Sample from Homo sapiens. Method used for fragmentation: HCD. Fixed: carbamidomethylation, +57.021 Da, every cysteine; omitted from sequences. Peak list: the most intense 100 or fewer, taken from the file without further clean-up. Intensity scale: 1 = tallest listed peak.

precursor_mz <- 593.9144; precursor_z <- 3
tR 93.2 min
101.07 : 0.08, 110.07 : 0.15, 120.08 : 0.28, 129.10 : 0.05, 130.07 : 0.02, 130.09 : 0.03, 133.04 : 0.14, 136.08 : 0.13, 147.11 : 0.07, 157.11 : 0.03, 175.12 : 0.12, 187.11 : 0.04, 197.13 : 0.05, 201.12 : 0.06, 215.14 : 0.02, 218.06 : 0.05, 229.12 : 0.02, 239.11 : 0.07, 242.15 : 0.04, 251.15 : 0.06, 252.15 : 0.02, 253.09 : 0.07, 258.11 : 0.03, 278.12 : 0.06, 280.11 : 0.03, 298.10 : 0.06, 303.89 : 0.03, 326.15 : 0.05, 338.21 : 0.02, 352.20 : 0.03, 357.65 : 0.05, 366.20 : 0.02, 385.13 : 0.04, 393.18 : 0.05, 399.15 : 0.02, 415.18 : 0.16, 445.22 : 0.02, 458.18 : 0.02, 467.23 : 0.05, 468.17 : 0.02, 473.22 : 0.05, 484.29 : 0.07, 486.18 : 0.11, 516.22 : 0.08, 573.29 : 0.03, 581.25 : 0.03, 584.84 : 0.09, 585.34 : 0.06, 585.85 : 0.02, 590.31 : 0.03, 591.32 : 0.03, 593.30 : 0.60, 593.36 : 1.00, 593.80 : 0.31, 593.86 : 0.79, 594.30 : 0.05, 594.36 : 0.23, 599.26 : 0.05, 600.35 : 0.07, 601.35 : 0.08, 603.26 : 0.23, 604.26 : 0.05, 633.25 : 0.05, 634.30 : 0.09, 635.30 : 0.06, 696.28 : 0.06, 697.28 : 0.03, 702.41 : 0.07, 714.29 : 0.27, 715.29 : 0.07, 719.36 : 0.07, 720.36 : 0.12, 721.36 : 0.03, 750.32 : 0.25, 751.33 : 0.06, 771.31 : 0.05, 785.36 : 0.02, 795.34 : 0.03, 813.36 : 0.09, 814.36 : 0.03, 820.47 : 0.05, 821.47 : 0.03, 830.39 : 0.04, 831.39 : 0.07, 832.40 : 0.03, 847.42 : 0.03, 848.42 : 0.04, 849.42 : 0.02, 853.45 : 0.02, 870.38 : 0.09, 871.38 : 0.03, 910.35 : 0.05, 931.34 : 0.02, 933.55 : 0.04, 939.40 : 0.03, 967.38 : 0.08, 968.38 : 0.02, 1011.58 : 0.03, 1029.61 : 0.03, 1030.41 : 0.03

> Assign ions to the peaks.
278.12	y2 +CV
415.18	y3 +H
516.22	y4 +T
603.26	y5 +S
750.32	y6 +F
910.35	y7 +C
967.38	y8 +G
385.13	b3 +SCH
486.18	b4 +T
599.26	b5 +L
714.29	b6 +D
357.65	b6^2+
813.36	b7 +V
870.38	b8 +G
1030.41	b9 +C
468.17	b4-H2O
581.25	b5-H2O
696.28	b6-H2O
795.34	b7-H2O
458.18	a4
785.36	a7
197.13	int. TL-H2O
201.12	int. LD-CO
215.14	int. TL
218.06	int. GC
229.12	int. LD
239.11	int. HT
298.10	int. CH
326.15	int. STH
352.20	int. HTL
399.15	int. CHT
467.23	int. HTLD
473.22	int. FSTH
110.07	imm. H
120.08	imm. F
133.04	imm. C(cam)
604.26	y5 isotope
697.28	b6-H2O isotope
715.29	b6 isotope
751.33	y6 isotope
814.36	b7 isotope
871.38	b8 isotope
968.38	y8 isotope

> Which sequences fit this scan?
SCHTLDVGCFSTHCV
Assignment confidence: almost certain, 99%